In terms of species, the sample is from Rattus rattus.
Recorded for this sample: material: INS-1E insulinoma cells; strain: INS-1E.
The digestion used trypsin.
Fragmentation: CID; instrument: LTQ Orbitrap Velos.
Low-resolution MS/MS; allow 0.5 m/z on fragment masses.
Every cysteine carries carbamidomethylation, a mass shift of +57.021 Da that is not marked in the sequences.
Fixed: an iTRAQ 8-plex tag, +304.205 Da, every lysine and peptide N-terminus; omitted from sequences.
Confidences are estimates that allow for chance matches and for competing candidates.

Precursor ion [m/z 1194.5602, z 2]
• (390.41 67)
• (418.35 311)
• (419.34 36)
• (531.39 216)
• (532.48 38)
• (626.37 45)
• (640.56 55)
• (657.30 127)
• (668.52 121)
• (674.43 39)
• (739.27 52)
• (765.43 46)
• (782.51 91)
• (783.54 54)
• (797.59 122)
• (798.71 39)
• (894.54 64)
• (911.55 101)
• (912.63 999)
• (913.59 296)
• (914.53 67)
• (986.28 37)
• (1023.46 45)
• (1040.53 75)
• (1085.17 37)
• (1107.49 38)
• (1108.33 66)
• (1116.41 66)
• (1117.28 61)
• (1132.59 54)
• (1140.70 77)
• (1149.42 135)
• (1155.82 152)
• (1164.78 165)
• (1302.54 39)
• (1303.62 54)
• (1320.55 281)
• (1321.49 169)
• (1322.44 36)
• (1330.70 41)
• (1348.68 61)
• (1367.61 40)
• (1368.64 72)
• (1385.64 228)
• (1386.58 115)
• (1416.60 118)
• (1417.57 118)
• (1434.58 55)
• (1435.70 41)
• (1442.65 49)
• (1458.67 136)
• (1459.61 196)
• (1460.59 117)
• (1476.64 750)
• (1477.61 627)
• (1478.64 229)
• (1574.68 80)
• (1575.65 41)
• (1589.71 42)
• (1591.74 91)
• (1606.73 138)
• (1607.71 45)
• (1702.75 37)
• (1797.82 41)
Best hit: IIHEDGYSEEECRQYR
Estimated confidence: 0.99
Modifications: only the fixed ones
Chemical formula: C94[13C]7H154N29[15N]O35S
Error: -2.5 ppm
Intensity explained: 62%
Bond coverage: 9 of 15
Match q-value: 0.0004
Precursor neutral mass: 2387.106 Da
Peak assignments: 390.41 (a1) | 418.35 (b1) | 419.34 (b1 M+1) | 531.39 (b2) | 532.48 (b2 M+1) | 640.56 (a3) | 668.52 (b3) | 765.43 (y5-NH3) | 782.51 (y5) | 783.54 (y5 M+1) | 797.59 (b4) | 798.71 (b4 M+1) | 911.55 (y6) | 912.63 (b5) | 913.59 (b5 M+1) | 1023.46 (y7-NH3) | 1040.53 (y7) | 1132.59 (b7) | 1330.70 (b9-H2O) | 1348.68 (b9) | 1458.67 (y11-H2O) | 1459.61 (y11-NH3 or b10-H2O) | 1476.64 (y11) | 1477.61 (y11 M+1) | 1574.68 (y12-NH3) | 1575.65 (y12-NH3 M+1) | 1591.74 (y12) | 1606.73 (b11) | 1607.71 (b11 M+1) | 1702.75 (y13-H2O)